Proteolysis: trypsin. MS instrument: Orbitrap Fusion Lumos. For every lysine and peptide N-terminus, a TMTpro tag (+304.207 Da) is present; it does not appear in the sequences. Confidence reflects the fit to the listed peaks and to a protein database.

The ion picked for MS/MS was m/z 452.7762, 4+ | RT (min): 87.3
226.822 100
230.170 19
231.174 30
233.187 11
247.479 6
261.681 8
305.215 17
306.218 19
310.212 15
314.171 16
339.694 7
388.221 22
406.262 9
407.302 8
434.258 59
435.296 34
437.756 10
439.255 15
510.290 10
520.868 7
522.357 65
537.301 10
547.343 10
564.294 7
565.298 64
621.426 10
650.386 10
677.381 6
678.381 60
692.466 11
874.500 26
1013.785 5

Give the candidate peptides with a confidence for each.
EMLPVLEAVAK [0.99]

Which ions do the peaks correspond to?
[(522.357, "y2"), (565.298, "b2"), (678.381, "b3"), (434.258, "b1"), (874.500, "b5"), (305.215, "whole tag"), (314.171, "int. LEA"), (439.255, "int. PVLE"), (310.212, "int. LPV"), (692.466, "y4"), (510.290, "int. PVLEA"), (537.301, "a2"), (621.426, "y3"), (650.386, "a3"), (406.262, "a1"), (261.681, "y2++")]